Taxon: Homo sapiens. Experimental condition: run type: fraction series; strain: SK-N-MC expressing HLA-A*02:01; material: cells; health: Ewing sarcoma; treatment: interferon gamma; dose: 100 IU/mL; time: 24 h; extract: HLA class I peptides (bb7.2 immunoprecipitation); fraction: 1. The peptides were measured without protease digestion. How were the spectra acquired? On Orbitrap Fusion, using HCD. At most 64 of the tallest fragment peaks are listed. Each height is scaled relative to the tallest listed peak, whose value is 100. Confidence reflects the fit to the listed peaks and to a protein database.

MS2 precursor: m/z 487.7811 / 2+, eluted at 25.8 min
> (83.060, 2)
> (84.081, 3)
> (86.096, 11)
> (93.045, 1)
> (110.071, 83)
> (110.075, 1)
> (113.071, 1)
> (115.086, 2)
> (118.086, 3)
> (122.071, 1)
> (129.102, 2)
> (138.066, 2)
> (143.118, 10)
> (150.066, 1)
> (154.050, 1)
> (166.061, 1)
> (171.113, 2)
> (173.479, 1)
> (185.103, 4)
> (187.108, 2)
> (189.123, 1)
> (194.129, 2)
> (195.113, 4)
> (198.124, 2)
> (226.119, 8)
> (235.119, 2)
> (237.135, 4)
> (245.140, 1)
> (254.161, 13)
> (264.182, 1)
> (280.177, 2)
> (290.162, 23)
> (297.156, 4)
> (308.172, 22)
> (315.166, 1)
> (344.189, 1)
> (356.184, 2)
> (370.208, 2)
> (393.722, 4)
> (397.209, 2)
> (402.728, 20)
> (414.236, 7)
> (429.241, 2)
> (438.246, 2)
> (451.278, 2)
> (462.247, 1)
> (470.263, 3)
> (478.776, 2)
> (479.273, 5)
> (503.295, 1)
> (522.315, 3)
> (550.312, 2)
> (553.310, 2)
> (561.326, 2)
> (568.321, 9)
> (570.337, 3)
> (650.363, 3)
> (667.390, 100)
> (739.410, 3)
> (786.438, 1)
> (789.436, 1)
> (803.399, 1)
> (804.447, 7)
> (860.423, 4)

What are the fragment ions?
y1 at 118.09 | y2 at 189.12 | y4 at 414.24 | y5 at 570.34 | y6 at 667.39 | y7 at 804.45 | y7 2+ at 402.73 | b2 at 171.11 | b3 at 308.17 | b5 at 561.33 | b7 at 786.44 | b7 2+ at 393.72 | b8 2+ at 429.24 | y4-NH3 at 397.21 | y5-NH3 at 553.31 | y6-NH3 at 650.36 | b3-H2O at 290.16 | a2 at 143.12 | a3 at 280.18 | precursor-H2O 2+ at 478.78 | int(PQ-CO) at 198.12 | int(PQ) at 226.12 | int(HP) at 235.12 | int(PR) at 254.16 | int(PQA) at 297.16 | int(PRPQ) at 479.27 | int(PRPQA) at 550.31 | imm. L/I at 86.10 | imm. H at 110.07

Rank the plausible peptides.
GLHPRPQAV, 99%

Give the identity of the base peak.
Ion: y6. m/z: 667.390. Corresponds to the last 6 residues (PRPQAV), charge 1+.

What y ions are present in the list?
y1, y2, y4, y5, y6 and y7.

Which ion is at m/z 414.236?
m/z 414.236 is labelled y4, which refers to the last 4 residues (PQAV), charge 1+.